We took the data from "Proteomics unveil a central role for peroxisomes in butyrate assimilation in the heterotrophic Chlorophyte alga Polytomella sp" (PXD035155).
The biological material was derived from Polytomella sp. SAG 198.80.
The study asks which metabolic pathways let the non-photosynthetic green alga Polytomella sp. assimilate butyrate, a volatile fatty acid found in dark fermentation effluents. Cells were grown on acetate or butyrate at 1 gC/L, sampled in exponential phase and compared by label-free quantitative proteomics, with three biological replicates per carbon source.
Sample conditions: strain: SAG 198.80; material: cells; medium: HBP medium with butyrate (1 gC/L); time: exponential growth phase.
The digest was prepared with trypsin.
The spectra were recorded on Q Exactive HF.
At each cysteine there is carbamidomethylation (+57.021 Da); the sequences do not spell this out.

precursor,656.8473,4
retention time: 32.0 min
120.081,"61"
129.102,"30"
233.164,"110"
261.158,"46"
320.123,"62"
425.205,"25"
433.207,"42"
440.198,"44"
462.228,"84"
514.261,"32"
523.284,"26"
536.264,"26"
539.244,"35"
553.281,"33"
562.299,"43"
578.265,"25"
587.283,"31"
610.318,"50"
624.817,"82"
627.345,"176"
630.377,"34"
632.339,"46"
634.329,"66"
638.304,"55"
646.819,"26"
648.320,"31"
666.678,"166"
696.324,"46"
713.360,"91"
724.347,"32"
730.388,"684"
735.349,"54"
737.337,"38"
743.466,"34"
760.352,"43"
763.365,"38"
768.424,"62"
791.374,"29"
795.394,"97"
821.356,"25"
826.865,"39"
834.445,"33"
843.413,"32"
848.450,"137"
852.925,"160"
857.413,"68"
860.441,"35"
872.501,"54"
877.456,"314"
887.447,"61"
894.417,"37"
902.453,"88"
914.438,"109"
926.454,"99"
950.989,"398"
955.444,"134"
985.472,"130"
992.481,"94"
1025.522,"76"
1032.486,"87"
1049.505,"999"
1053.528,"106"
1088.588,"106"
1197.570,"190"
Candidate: NKPSSIPPVDEYRPPVPLVNYDK
Posterior probability: 90%
Mods: none
Intensity explained: 22%
Bond coverage: 9 of 22
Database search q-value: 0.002
Precursor neutral mass: 2623.360 Da
Peak labels: 425.205 [y3+ +YDK], 539.244 [y4+ +N], 638.304 [y5+ +V], 848.450 [y7+ +PL], 852.925 [y14++], 902.453 [y15++ +V], 950.989 [y16++ +P], 634.329 [y16+++], 666.678 [y17+++ +P], 514.261 [b5+], 627.345 [b6+ +I], 129.102 [y1-H2O+], 610.318 [b6-NH3+]